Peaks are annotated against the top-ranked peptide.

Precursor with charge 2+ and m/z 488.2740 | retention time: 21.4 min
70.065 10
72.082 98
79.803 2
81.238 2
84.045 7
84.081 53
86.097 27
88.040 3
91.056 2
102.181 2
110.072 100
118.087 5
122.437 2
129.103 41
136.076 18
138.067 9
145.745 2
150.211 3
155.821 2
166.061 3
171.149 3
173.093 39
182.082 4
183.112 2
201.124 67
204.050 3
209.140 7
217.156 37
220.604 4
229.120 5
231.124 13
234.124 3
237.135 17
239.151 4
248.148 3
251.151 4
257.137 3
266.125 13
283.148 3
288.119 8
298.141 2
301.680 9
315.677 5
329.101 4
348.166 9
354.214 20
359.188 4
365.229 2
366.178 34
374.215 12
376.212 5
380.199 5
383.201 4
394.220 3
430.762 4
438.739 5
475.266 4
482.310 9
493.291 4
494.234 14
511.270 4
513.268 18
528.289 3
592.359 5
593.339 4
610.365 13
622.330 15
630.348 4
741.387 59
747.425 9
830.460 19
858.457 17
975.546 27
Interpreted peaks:
mz,ion
110.07,immonium H
72.08,immonium V
201.12,a2
741.39,b6-H2O
84.08,immonium K-NH3
217.16,y2
366.18,b3
86.10,immonium L/I
354.21,y3
830.46,a7
237.14,HV internal
858.46,b7
622.33,b5
494.23,b4
266.13,HQ internal
610.37,y5
374.22,y6²⁺
348.17,b3-H2O
482.31,y4
747.43,y6
209.14,HV-CO internal
84.05,immonium Q-NH3
380.20,b6²⁺
229.12,b2
118.09,y1
593.34,y5-NH3
493.29,QKHV internal
430.76,y7²⁺
251.15,LH internal
394.22,HQK internal
88.04,a1
365.23,KHV internal
Rank 1: DLHQKHVV (0.99)
PTMs: none; Monoisotopic mass: 974.5298 Da; Intensity explained: 70%; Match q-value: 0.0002; Protein match: Trichoplein keratin filament-binding protein (TCHP, Q9BT92); Order not shown by the fragments: none

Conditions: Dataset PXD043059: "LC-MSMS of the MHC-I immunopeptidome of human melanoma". Sample source (organism): Homo sapiens. Conditions of this sample: extract: MHC class I immunoprecipitated peptides. Enzyme field: none; sample not digested. Instrument | orbitrap.